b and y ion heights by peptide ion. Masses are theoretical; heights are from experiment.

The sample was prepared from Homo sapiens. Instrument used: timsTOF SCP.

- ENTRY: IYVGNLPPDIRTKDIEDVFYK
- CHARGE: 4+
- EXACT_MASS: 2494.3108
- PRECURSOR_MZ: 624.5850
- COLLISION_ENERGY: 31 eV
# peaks
  277.155/29 (b2)
  376.223/28 (b3)
  457.245/24 (y3)
  547.287/48 (b5)
  556.313/42 (y4)
  578.798/67 (y9²⁺)
  671.340/69 (y5)
  707.372/64 (y11²⁺)
  763.914/43 (y12²⁺)
  791.933/48 (b14²⁺)
  800.383/65 (y6)
  821.428/87 (y13²⁺)
  854.477/66 (b8)
  869.954/100 (y14²⁺)
  918.481/60 (y15²⁺)
  975.023/73 (y16²⁺)
  1032.044/10 (y17²⁺)
//

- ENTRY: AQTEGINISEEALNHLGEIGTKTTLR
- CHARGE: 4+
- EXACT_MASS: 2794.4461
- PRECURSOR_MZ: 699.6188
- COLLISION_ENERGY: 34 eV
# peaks
  200.103/48 (b2)
  288.203/66 (y2)
  301.151/51 (b3)
  388.735/78 (y7²⁺)
  389.251/56 (y3)
  430.193/73 (b4)
  445.277/65 (y8²⁺)
  487.215/56 (b5)
  490.298/100 (y4)
  538.309/21 (y10²⁺)
  594.851/54 (y11²⁺)
  600.299/71 (b6)
  618.393/70 (y5)
  663.380/56 (y12²⁺)
  719.441/56 (y6)
  720.402/48 (y13²⁺)
  776.462/87 (y7)
  776.944/53 (y14²⁺)
  812.462/81 (y15²⁺)
  827.426/25 (b8)
  876.984/38 (y16²⁺)
  889.439/39 (b17²⁺)
  889.547/51 (y8)
  914.458/40 (b9)
  941.505/58 (y17²⁺)
  985.021/99 (y18²⁺)
  1018.589/35 (y9)
  1041.563/52 (y19²⁺)
  1075.611/49 (y10)
  1098.585/66 (y20²⁺)
  1188.695/53 (y11)
//

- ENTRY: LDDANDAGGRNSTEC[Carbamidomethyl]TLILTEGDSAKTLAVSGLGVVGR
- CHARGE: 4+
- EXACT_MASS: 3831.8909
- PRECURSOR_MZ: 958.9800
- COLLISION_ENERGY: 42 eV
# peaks
  229.118/31 (b2)
  300.695/72 (y6²⁺)
  329.206/47 (y7²⁺)
  331.209/53 (y3)
  344.145/8 (b3)
  415.182/41 (b4)
  422.256/39 (y9²⁺)
  430.277/39 (y4)
  487.299/97 (y5)
  529.225/50 (b5)
  593.758/44 (b12²⁺)
  600.383/21 (y6)
  644.252/49 (b6)
  644.282/47 (b13²⁺)
  657.404/60 (y7)
  707.922/8 (y15²⁺)
  708.803/71 (b14²⁺)
  715.289/69 (b7)
  744.436/100 (y8)
  772.311/53 (b8)
  788.818/45 (b15²⁺)
  793.947/59 (y17²⁺)
  839.342/26 (b16²⁺)
  843.505/7 (y9)
  858.468/45 (y18²⁺)
  895.884/59 (b17²⁺)
  908.992/63 (y19²⁺)
  914.542/53 (y10)
  952.426/34 (b18²⁺)
  965.534/42 (y20²⁺)
  1008.968/40 (b19²⁺)
  1022.076/68 (y21²⁺)
  1078.618/41 (y22²⁺)
  1209.157/9 (y24²⁺)
  1253.554/7 (b24²⁺)
  1256.769/8 (y13)
//

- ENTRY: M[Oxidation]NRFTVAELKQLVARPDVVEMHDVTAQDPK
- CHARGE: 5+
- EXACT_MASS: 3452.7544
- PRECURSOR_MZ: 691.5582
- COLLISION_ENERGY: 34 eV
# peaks
  244.166/44 (y2)
  383.189/69 (b6²⁺)
  483.229/47 (b8²⁺)
  505.749/55 (y9²⁺)
  558.288/21 (y5)
  659.336/100 (y6)
  765.371/73 (b6)
  873.431/61 (y8)
  965.451/69 (b8)
  1004.002/55 (y18²⁺)
//

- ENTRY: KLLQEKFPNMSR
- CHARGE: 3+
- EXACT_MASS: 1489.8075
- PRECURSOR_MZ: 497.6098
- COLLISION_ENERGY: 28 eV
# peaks
  262.151/30 (y2)
  302.647/51 (y5²⁺)
  355.270/24 (b3)
  370.737/47 (b6²⁺)
  393.191/26 (y3)
  483.329/15 (b4)
  507.234/36 (y4)
  568.779/54 (y9²⁺)
  604.287/100 (y5)
  612.372/59 (b5)
  625.322/40 (y10²⁺)
  681.864/36 (y11²⁺)
  740.466/11 (b6)
  751.356/65 (y6)
  879.451/12 (y7)
  887.535/6 (b7)
  1008.493/20 (y8)
//

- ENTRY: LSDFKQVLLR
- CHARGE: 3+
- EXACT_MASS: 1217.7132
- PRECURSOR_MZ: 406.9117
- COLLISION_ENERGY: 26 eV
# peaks
  288.203/10 (y2)
  378.758/56 (y6²⁺)
  401.287/24 (y3)
  500.355/67 (y4)
  553.322/62 (y9²⁺)
  628.414/99 (y5)
  756.509/100 (y6)
  903.577/19 (y7)
//

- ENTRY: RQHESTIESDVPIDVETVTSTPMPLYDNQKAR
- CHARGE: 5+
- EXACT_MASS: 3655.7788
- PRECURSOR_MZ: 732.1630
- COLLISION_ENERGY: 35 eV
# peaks
  285.167/67 (b2)
  319.654/62 (b5²⁺)
  370.178/50 (b6²⁺)
  422.226/76 (b3)
  426.720/26 (b7²⁺)
  447.725/44 (y7²⁺)
  491.241/43 (b8²⁺)
  502.310/56 (y4)
  504.267/58 (y8²⁺)
  534.757/44 (b9²⁺)
  551.268/44 (b4)
  552.793/58 (y9²⁺)
  592.271/76 (b10²⁺)
  616.353/19 (y5)
  618.314/41 (y10²⁺)
  638.300/100 (b5)
  641.805/60 (b11²⁺)
  666.840/46 (y11²⁺)
  690.331/74 (b12²⁺)
  717.364/66 (y12²⁺)
  731.379/50 (y6)
  739.348/9 (b6)
  804.387/73 (b14²⁺)
  811.404/71 (y14²⁺)
  852.432/23 (b7)
  853.921/22 (b15²⁺)
  860.938/48 (y15²⁺)
  894.443/61 (y7)
  918.442/21 (b16²⁺)
  981.475/27 (b8)
  1007.527/19 (y8)
  1068.507/31 (b9)
  1104.580/52 (y9)
  1183.534/51 (b10)
  1235.620/31 (y10)
  1282.602/41 (b11)
//

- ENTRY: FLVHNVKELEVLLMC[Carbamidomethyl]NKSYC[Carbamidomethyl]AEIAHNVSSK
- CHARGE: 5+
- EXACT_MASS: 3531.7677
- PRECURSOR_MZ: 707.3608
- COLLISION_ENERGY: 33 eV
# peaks
  261.160/53 (b2)
  321.177/44 (y3)
  336.177/20 (y6²⁺)
  371.696/67 (y7²⁺)
  420.245/62 (y4)
  428.238/72 (y8²⁺)
  484.272/45 (b8²⁺)
  492.759/33 (y9²⁺)
  497.287/44 (b4)
  528.278/77 (y10²⁺)
  534.288/61 (y5)
  540.814/28 (b9²⁺)
  605.335/96 (b10²⁺)
  608.293/42 (y11²⁺)
  611.330/59 (b5)
  654.869/28 (b11²⁺)
  671.347/48 (y6)
  710.398/100 (b6)
  711.411/73 (b12²⁺)
  733.341/60 (y13²⁺)
  742.384/85 (y7)
  767.953/60 (b13²⁺)
  797.388/77 (y14²⁺)
  833.473/35 (b14²⁺)
  838.493/21 (b7)
  854.410/25 (y15²⁺)
  855.468/7 (y8)
  934.425/54 (y16²⁺)
  967.536/34 (b8)
  984.511/30 (y9)
  999.945/32 (y17²⁺)
  1055.548/14 (y10)
  1056.487/56 (y18²⁺)
  1078.074/18 (b18²⁺)
  1215.579/26 (y11)
  1465.674/8 (y13)
//

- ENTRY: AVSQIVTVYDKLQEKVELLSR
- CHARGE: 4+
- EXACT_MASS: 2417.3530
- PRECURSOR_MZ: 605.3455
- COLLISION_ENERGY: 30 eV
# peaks
  488.319/87 (y4)
  671.906/58 (y11²⁺)
  844.525/78 (y7)
  860.486/85 (y14²⁺)
  911.009/79 (y15²⁺)
  960.544/100 (y16²⁺)
  961.535/49 (b9)
  973.568/64 (y8)
//